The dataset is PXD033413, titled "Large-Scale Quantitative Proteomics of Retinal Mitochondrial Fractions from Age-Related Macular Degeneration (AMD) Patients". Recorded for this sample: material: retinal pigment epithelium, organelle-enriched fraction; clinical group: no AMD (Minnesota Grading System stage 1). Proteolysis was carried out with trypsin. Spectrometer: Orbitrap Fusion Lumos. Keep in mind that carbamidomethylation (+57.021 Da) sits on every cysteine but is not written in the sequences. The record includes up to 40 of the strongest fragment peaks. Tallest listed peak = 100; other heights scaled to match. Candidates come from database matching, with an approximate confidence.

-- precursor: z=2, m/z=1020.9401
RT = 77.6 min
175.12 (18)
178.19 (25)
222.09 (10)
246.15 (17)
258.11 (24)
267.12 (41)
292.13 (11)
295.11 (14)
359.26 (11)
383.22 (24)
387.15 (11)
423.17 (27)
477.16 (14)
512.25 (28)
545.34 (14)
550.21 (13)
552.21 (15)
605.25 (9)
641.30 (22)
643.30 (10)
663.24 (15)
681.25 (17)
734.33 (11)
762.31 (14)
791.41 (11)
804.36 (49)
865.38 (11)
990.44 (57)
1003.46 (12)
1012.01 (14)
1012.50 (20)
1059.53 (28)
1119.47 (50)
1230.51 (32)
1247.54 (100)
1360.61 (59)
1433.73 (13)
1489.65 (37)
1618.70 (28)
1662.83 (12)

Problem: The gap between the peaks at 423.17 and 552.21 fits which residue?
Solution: Spacing 129.04 -> glutamate (E), residue mass 129.04.

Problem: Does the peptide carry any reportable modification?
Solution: None.

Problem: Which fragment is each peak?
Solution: y1 at 175.12; y2 at 246.15; internal QE at 258.11; a2 at 267.12; internal YQ at 292.13; b2 at 295.11; y3 at 383.22; b3 at 423.17; y4 at 512.25; internal YQEE at 550.21; b4 at 552.21; y5 at 641.30; b5-H2O at 663.24; b5 at 681.25; y6 at 804.36; y13-NH3++ at 865.38; y7 at 990.44; y8 at 1119.47; y9-NH3 at 1230.51; y9 at 1247.54; y10 at 1360.61; y11 at 1489.65; y12 at 1618.70

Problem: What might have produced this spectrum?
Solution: MYQEEIQEWYEEHAR (prob. 0.99)

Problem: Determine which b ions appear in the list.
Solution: b2, b3, b4 and b5.

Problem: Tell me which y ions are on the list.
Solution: y1, y2, y3, y4, y5, y6, y7, y8, y9, y10, y11 and y12.

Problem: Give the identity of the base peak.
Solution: m/z: 1247.54 | Ion: y9 | Description: the last 9 residues (QEWYEEHAR), charge 1+

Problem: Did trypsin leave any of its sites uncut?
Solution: It has none.